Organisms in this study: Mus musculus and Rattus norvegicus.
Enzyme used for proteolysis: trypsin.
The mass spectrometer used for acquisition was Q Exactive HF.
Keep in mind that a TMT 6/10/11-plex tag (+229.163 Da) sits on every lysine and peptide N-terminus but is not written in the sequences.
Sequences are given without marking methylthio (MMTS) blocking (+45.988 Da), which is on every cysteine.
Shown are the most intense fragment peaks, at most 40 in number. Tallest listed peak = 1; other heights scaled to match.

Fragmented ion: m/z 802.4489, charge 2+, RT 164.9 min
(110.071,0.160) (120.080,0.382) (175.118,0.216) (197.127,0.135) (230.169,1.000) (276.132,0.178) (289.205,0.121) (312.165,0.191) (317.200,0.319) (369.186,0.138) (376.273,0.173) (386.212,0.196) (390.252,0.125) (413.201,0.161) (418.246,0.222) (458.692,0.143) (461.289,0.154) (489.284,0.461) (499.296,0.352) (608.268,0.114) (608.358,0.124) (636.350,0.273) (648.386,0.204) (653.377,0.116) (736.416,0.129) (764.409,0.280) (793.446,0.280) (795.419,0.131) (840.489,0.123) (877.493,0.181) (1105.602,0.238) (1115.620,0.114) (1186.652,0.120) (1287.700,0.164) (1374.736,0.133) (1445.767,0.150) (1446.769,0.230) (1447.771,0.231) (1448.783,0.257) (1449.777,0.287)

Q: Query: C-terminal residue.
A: The residue is arginine (R).

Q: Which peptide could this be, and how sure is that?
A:
* STAFQLVELGPGR (prob. 0.99)

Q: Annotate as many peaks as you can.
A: 120.08 is F immonium, 175.12 is y1, 230.17 is intact tag, 276.13 is int. FQ, 289.21 is a1, 312.17 is y3-NH3, 317.20 is b1, 369.19 is y4-NH3, 386.21 is y4, 390.25 is a2, 418.25 is b2, 461.29 is a3, 489.28 is b3, 499.30 is y5, 608.36 is a4, 636.35 is b4, 736.42 is a5, 764.41 is b5, 793.45 is parent-H2O++, 840.49 is y8, 877.49 is b6, 1105.60 is b8, 1115.62 is y10, 1186.65 is y11, 1287.70 is y12

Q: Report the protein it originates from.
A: Protein arginine methyltransferase NDUFAF7, mitochondrial (Ndufaf7, Q5XI79, Rattus norvegicus), residues 110 to 122.

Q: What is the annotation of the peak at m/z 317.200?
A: mz=317.200; ion=b1; description=the first residue (S), charge 1+

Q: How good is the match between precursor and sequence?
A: Error -6.2 ppm vs. calculated m/z 802.4539.